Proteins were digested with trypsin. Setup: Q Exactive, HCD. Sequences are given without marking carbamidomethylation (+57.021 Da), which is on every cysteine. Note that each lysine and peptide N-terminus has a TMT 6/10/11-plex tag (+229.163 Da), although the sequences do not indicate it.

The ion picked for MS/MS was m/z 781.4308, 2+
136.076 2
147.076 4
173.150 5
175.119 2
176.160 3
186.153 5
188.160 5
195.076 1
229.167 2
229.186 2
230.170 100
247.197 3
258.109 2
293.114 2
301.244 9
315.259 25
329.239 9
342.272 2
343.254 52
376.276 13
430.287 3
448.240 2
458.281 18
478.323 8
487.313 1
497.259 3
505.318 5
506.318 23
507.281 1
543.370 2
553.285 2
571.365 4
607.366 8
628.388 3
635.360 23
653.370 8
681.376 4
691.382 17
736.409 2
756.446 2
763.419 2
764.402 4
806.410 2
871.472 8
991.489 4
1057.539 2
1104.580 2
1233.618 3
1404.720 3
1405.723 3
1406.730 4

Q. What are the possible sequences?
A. VELGQN[+0.9840]GEEK (prob. 0.99)

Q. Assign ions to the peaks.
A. 230.170 tag ion; 301.244 a1; 329.239 b1; 376.276 y1; 430.287 a2; 458.281 b2; 487.313 y2-H2O; 505.318 y2; 543.370 a3; 571.365 b3; 628.388 b4; 691.382 y4; 756.446 b5; 806.410 y5; 871.472 b6; 991.489 y7; 1057.539 b8; 1104.580 y8; 1233.618 y9